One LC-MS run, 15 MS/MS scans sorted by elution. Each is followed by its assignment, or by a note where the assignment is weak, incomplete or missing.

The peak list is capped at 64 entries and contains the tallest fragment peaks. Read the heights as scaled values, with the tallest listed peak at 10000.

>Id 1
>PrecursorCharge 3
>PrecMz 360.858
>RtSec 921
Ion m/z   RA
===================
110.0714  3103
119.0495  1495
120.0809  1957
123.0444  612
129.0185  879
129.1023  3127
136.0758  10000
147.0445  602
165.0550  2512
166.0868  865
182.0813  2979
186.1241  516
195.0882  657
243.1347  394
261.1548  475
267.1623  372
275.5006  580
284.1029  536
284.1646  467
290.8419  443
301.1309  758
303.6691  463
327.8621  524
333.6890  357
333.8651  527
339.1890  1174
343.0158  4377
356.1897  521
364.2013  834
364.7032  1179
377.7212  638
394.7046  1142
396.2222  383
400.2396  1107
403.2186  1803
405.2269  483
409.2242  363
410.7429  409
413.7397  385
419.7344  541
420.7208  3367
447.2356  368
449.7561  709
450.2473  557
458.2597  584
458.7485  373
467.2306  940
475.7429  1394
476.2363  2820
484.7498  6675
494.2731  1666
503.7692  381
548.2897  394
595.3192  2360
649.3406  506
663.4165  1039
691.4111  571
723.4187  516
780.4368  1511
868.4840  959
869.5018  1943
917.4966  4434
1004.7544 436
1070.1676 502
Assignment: YHGKTGRVY (confidence 99%)
Share of listed intensity explained: 33% | From protein: Large ribosomal subunit protein eL21 (RPL21, P46778) | Order not fixed by the main ion series: G6-V8
Peak annotations: 110.07 [immonium H]; 136.08 [immonium Y]; 182.08 [y1+]; 301.13 [b2+]; 450.25 [b8++]; 494.27 [y4+]; 595.32 [y5+]; 723.42 [y6+]; 780.44 [y7+]; 917.50 [y8+]

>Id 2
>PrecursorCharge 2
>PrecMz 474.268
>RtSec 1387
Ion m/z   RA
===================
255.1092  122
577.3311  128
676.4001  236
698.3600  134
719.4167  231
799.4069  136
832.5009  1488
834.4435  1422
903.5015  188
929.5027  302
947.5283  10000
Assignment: DRVTRSTL (confidence 90%)
Share of listed intensity explained: 85% | Order not fixed by the main ion series: T4-L8
Peak annotations: 255.11 [b2-NH3+]; 577.33 [y5+]; 676.40 [y6+]; 698.36 [b6-NH3+]; 799.41 [b7-NH3+]; 832.50 [y7+]; 947.53 [precursor+]

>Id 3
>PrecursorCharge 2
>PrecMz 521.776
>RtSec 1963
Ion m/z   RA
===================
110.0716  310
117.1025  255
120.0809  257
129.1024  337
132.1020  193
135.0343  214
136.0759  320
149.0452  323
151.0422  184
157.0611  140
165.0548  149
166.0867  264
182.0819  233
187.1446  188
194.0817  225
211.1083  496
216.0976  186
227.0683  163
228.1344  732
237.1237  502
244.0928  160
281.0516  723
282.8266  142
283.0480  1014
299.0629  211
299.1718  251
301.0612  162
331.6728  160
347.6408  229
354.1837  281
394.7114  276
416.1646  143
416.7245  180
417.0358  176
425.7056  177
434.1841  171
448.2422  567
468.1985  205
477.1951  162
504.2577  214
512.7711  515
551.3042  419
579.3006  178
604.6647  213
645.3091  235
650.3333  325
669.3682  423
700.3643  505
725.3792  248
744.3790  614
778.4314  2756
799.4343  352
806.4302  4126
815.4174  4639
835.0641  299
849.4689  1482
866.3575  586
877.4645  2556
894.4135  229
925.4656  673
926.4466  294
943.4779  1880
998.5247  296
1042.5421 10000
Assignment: VQAVRDHAF (confidence 99%)
Share of listed intensity explained: 74% | From protein: 1-phosphatidylinositol 4,5-bisphosphate phosphodiesterase delta-3 (PLCD3, Q8N3E9) | Order not fixed by the main ion series: R5-D6
Peak annotations: 110.07 [immonium H]; 120.08 [immonium F]; 166.09 [y1+]; 211.11 [b2-NH3+]; 228.13 [b2+]; 237.12 [y2+]; 299.17 [b3+]; 394.71 [b7-H2O++]; 512.77 [precursor-H2O++]; 645.31 [y5+]; 669.37 [b6+]; 744.38 [y6+]; 778.43 [a7+]; 806.43 [b7+]; 815.42 [y7+]; 849.47 [a8+]; 877.46 [b8+]; 925.47 [y8-H2O+]; 926.45 [y8-NH3+]; 943.48 [y8+]; 1042.54 [precursor+]

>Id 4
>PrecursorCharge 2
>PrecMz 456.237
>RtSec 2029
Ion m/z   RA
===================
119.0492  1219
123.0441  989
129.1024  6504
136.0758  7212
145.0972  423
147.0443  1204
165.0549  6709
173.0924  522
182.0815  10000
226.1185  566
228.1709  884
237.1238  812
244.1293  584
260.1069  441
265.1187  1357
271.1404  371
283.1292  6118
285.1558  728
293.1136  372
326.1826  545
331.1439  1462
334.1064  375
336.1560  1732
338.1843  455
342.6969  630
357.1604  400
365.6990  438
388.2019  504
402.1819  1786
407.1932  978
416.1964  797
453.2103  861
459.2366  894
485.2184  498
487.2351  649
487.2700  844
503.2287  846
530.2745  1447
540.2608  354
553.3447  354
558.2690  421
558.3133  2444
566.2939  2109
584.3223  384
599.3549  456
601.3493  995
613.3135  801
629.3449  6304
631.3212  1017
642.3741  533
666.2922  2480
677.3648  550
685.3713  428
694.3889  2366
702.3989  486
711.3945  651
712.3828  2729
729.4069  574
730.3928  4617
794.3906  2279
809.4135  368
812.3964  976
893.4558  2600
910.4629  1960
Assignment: VKGAMAATY (confidence 99%)
Share of listed intensity explained: 56% | Order not fixed by the main ion series: G3-M5
Peak annotations: 136.08 [immonium Y]; 145.10 [internal AT-CO]; 173.09 [internal AT]; 182.08 [y1+]; 226.12 [internal AAT-H2O]; 228.17 [b2+]; 244.13 [internal AAT]; 260.11 [internal GAM]; 265.12 [y2-H2O+]; 283.13 [y2+]; 331.14 [internal GAMA]; 336.16 [y3-H2O+]; 365.70 [b8++]; 388.20 [internal KGAM]; 407.19 [y4-H2O+]; 487.27 [b5+]; 558.31 [b6+]; 601.35 [a7+]; 629.34 [b7+]; 666.29 [y7-H2O+]; 702.40 [a8+]; 712.38 [b8-H2O+]; 730.39 [b8+]; 794.39 [y8-H2O+]; 812.40 [y8+]

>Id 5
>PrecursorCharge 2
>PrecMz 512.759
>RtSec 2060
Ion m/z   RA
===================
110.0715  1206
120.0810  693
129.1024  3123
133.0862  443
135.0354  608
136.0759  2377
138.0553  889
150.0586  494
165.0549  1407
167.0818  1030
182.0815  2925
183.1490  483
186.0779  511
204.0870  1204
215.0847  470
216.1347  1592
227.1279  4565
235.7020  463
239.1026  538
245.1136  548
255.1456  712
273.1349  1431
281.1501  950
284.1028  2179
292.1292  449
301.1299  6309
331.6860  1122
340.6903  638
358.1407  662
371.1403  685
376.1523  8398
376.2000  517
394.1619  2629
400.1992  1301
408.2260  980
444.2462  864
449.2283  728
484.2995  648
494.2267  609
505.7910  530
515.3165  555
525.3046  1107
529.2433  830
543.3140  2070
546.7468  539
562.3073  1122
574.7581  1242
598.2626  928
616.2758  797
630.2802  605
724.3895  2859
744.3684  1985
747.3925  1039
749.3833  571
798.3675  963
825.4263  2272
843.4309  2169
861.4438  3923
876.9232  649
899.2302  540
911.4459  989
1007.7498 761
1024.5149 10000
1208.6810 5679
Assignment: YHVESKVY (confidence 99%)
Share of listed intensity explained: 42% | From protein: Cleavage and polyadenylation specificity factor subunit 1 (CPSF1, Q10570) | Order not fixed by the main ion series: none
Peak annotations: 110.07 [immonium H]; 136.08 [immonium Y]; 182.08 [y1+]; 273.13 [a2+]; 281.15 [y2+]; 301.13 [b2+]; 400.20 [b3+]; 444.25 [internal VESK]; 529.24 [b4+]; 598.26 [b5-H2O+]; 616.28 [b5+]; 724.39 [y6+]; 744.37 [b6+]; 825.43 [b7-H2O+]; 843.43 [b7+]; 861.44 [y7+]; 1024.51 [precursor+]

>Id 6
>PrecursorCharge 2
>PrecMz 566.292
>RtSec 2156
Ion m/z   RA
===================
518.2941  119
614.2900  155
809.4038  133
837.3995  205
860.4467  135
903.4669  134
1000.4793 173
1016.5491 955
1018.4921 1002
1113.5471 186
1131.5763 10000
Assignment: DRNIDRTEL (confidence 90%)
Share of listed intensity explained: 87% | From protein: Collagen alpha-3(VI) chain (COL6A3, P12111) | Order not fixed by the main ion series: N3-D5, R6-E8
Peak annotations: 518.29 [y4+]; 614.29 [b5+]; 860.45 [y7+]; 1000.48 [b8+]; 1016.55 [y8+]; 1131.58 [precursor+]

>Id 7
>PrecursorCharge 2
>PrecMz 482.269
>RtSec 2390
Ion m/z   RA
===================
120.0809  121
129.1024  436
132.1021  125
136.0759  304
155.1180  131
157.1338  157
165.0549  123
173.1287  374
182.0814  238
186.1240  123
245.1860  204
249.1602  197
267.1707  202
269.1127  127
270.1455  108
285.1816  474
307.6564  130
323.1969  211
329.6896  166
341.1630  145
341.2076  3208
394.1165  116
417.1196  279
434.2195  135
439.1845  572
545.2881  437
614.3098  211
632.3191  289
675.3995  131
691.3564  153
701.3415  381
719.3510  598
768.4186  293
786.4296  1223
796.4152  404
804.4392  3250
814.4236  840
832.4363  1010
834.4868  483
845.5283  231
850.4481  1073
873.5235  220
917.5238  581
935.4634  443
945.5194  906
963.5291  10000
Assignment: ERMKSSLL (confidence 80%); alternatively RQM[Oxidation]LSSLL (confidence 10%)
Different peptides fit this precursor.
Peak annotations (top candidate): 132.10 [y1+]; 245.19 [y2+]; 307.66 [b5-H2O++]; 545.29 [b4+]; 614.31 [b5-H2O+]; 632.32 [b5+]; 691.36 [a6+]; 701.34 [b6-H2O+]; 719.35 [b6+]; 804.44 [a7+]; 814.42 [b7-H2O+]; 832.44 [b7+]; 834.49 [y7+]; 963.53 [precursor+]

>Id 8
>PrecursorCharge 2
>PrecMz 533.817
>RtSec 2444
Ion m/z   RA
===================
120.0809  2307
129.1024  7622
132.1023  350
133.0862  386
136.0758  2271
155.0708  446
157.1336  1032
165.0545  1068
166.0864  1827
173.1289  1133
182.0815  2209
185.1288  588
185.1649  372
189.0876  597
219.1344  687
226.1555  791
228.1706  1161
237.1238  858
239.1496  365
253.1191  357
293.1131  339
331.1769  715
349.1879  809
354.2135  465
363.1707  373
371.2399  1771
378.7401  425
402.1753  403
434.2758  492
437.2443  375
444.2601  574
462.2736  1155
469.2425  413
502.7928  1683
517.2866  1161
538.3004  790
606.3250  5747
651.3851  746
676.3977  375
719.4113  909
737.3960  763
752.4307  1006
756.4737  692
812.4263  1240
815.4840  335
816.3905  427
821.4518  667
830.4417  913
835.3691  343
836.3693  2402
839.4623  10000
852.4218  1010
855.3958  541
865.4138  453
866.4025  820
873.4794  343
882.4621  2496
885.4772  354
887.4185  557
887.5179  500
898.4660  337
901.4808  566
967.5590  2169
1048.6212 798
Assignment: VKSTIISRY (confidence 99%)
Share of listed intensity explained: 28% | From protein: Inter-alpha-trypsin inhibitor heavy chain H5 (ITIH5, Q86UX2) | Order not fixed by the main ion series: I6-R8
Peak annotations: 136.08 [immonium Y]; 182.08 [y1+]; 228.17 [b2+]; 434.28 [b8-H2O++]; 538.30 [y4+]; 651.39 [y5+]; 752.43 [y6+]; 821.45 [y7-H2O+]; 839.46 [y7+]; 967.56 [y8+]
Likely interfering peptide: GKYIPKQSF (2+), giving 166.09 [y1+]; 253.12 [y2+]; 349.19 [b3+]; 462.27 [b4+]; 606.33 [y5+]; 719.41 [y6+]; 815.48 [b7+]

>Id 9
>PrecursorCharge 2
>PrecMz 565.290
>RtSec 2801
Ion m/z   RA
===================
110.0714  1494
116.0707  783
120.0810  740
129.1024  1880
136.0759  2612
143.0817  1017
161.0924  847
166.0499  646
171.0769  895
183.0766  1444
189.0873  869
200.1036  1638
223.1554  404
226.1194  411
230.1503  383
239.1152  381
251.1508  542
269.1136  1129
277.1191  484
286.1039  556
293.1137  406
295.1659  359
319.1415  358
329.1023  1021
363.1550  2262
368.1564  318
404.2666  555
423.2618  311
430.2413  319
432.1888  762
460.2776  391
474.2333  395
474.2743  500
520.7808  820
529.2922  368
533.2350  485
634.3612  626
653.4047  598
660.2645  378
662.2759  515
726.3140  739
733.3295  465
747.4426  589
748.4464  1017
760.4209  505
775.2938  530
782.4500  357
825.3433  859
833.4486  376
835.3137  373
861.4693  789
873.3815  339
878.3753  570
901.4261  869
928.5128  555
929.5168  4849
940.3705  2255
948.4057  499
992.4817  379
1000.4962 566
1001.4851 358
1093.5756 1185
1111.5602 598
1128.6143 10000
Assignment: KKFPQMTSY (confidence 90%)
Share of listed intensity explained: 13% | From protein: R3H domain-containing protein 2 (R3HDM2, Q9Y2K5) | Order not fixed by the main ion series: P4-M6, S8-Y9
Peak annotations: 120.08 [immonium F]; 136.08 [immonium Y]; 269.11 [y2+]; 404.27 [b3+]; 726.31 [y6+]; 760.42 [b6+]; 861.47 [b7+]; 873.38 [y7+]; 1001.49 [y8+]

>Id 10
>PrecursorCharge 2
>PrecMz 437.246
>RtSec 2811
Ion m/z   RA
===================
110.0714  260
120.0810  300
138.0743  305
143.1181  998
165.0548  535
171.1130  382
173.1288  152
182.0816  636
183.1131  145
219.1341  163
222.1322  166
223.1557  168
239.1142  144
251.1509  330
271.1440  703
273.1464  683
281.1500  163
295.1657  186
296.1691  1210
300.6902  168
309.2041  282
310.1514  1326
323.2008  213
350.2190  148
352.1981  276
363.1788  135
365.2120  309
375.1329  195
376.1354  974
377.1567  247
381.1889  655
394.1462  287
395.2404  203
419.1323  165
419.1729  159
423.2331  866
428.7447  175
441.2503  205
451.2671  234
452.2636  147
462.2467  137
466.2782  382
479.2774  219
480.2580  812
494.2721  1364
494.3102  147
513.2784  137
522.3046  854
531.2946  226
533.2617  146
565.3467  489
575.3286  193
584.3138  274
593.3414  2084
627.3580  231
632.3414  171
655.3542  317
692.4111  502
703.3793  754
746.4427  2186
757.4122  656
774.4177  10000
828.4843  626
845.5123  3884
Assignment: VAATHIVY (confidence 99%)
Share of listed intensity explained: 53% | From protein: MAL-like protein (MALL, Q13021) | Order not fixed by the main ion series: none
Peak annotations: 110.07 [immonium H]; 143.12 [a2+]; 171.11 [b2+]; 182.08 [y1+]; 223.16 [internal HI-CO]; 239.11 [internal TH]; 251.15 [internal HI]; 281.15 [y2+]; 310.15 [internal ATH]; 350.22 [internal HIV]; 352.20 [internal THI]; 381.19 [internal AATH]; 423.23 [internal ATHI]; 451.27 [internal THIV]; 452.26 [a5+]; 462.25 [b5-H2O+]; 480.26 [b5+]; 531.29 [y4+]; 565.35 [a6+]; 575.33 [b6-H2O+]; 593.34 [b6+]; 632.34 [y5+]; 692.41 [b7+]; 703.38 [y6+]; 774.42 [y7+]

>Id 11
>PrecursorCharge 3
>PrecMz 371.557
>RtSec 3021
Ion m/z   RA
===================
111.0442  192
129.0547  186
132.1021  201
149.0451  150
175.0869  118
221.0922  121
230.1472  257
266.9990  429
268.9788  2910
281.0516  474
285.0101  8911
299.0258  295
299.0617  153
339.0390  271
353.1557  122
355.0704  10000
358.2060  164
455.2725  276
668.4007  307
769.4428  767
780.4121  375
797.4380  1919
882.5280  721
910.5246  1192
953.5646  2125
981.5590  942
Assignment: NRIQREIAL (confidence 90%)
Share of listed intensity explained: 25% | From protein: Charged multivesicular body protein 4c (CHMP4C, Q96CF2) | Order not fixed by the main ion series: N1-R5
Peak annotations: 132.10 [y1+]; 668.40 [b5+]; 769.44 [a6+]; 780.41 [b6-NH3+]; 797.44 [b6+]; 882.53 [a7+]; 910.52 [b7+]; 953.56 [a8+]; 981.56 [b8+]

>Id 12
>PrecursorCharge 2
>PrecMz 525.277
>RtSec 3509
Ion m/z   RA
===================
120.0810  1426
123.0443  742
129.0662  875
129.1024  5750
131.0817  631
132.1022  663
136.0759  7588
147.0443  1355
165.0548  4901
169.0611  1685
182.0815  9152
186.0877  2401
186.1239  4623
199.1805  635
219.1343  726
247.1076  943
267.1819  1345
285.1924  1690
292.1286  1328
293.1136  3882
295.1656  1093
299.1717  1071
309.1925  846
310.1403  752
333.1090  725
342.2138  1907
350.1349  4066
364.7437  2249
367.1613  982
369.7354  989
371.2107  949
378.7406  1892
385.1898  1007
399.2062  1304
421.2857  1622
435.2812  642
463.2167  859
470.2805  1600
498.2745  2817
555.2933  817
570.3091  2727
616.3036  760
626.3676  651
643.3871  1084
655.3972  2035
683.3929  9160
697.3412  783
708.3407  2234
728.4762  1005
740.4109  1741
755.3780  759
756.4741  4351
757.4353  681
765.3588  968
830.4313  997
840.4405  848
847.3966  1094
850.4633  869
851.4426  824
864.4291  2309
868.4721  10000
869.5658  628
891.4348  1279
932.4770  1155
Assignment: GKVGPMIGQY (confidence 99%)
Share of listed intensity explained: 60% | From protein: WD repeat domain phosphoinositide-interacting protein 4 (WDR45, Q9Y484) | Order not fixed by the main ion series: G1-K2, P5-M6
Peak annotations: 136.08 [immonium Y]; 182.08 [y1+]; 186.09 [internal GQ]; 186.12 [b2+]; 267.18 [b3-H2O+]; 285.19 [b3+]; 292.13 [y2-H2O+]; 293.11 [y2-NH3+]; 299.17 [internal IGQ]; 310.14 [y2+]; 342.21 [b4+]; 350.13 [y3-NH3+]; 367.16 [y3+]; 385.19 [internal VGPM]; 399.21 [internal GPMI]; 463.22 [y4-NH3+]; 570.31 [b6+]; 655.40 [a7+]; 683.39 [b7+]; 708.34 [y6+]; 740.41 [b8+]; 765.36 [y7+]; 847.40 [y8-NH3+]; 850.46 [b9-H2O+]; 851.44 [b9-NH3+]; 864.43 [y8+]; 868.47 [b9+]

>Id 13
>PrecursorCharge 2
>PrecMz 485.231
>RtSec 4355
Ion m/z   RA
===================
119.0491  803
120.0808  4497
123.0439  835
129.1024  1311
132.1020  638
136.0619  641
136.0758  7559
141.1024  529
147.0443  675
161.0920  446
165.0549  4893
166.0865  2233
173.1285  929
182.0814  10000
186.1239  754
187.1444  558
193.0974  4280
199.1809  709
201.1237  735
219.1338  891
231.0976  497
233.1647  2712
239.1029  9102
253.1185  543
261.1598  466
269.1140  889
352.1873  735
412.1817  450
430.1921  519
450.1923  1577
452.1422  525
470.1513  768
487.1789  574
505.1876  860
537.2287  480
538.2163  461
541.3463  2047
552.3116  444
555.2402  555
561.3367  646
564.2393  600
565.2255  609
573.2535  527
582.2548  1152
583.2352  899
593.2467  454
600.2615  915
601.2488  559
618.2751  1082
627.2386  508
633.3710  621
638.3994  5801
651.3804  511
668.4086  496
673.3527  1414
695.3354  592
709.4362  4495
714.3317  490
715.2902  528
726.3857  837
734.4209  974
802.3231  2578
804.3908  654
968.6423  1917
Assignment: STDNSLLGY (confidence 99%)
Share of listed intensity explained: 34% | From protein: Partitioning defective 6 homolog beta (PARD6B, Q9BYG5) | Order not fixed by the main ion series: S1-S5
Peak annotations: 136.08 [immonium Y]; 161.09 [a2+]; 182.08 [y1+]; 239.10 [y2+]; 352.19 [y3+]; 430.19 [internal DNSL]; 487.18 [b5-H2O+]; 505.19 [b5+]; 600.26 [b6-H2O+]; 601.25 [b6-NH3+]; 618.28 [b6+]; 714.33 [b7-NH3+]

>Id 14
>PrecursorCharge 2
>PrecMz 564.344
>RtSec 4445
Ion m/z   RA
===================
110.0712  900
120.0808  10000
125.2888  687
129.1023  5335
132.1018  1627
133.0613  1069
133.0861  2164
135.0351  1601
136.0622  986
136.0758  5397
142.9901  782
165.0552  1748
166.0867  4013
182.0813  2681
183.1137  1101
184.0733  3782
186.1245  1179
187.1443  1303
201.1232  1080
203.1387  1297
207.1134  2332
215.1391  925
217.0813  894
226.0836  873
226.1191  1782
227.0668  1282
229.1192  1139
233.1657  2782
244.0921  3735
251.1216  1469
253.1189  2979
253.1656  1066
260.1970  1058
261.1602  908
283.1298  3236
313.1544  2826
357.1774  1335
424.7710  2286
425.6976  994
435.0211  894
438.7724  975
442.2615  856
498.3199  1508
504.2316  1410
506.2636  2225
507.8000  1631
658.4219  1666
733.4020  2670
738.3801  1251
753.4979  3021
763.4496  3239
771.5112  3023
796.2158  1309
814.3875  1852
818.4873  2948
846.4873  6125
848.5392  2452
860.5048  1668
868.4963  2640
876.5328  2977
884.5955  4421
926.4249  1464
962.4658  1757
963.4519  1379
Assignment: DQIIRLEKL (confidence 98%)
Share of listed intensity explained: 19% | From protein: Kinesin-like protein KIF15 (KIF15, Q9NS87) | Order not fixed by the main ion series: D1-Q2, R5-E7
Peak annotations: 132.10 [y1+]; 226.08 [b2-H2O+]; 227.07 [b2-NH3+]; 244.09 [b2+]; 260.20 [y2+]; 357.18 [b3+]; 498.32 [y8-NH3++]; 658.42 [y5+]; 753.50 [y6-H2O+]; 771.51 [y6+]; 868.50 [b7+]; 884.60 [y7+]

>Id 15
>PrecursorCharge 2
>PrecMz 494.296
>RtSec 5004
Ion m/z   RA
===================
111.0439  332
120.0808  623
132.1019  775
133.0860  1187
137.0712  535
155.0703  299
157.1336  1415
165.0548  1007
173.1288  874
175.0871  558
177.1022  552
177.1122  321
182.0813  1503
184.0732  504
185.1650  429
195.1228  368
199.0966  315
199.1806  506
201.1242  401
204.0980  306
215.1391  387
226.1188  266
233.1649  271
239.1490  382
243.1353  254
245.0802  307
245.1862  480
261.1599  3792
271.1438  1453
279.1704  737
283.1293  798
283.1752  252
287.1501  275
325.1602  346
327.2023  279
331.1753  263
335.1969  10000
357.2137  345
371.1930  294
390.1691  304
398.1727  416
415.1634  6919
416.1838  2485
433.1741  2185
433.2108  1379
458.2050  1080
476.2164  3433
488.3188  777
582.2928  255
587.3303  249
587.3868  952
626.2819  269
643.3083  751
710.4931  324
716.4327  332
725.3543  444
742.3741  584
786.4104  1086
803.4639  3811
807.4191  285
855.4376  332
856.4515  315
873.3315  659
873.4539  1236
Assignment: ALSEVSLRL (confidence 90%)
Share of listed intensity explained: 12% | From protein: N-alpha-acetyltransferase 60 (NAA60, Q9H7X0) | Order not fixed by the main ion series: A1-L2, S6-R8
Peak annotations: 132.10 [y1+]; 157.13 [a2+]; 488.32 [y4+]; 587.39 [y5+]; 716.43 [y6+]; 803.46 [y7+]

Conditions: The sample was taken from Homo sapiens. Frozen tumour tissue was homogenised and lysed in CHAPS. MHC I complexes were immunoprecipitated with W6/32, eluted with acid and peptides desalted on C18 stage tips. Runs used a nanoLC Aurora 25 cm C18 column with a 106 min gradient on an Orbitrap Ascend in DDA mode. Sample details: material: primary tumor tissue (colon); clinical group: colorectal adenocarcinoma; extract: HLA class I peptides (W6/32 immunoprecipitation). No enzymatic digestion preceded the measurement of these peptides. Mass spectrometer used: Orbitrap Ascend.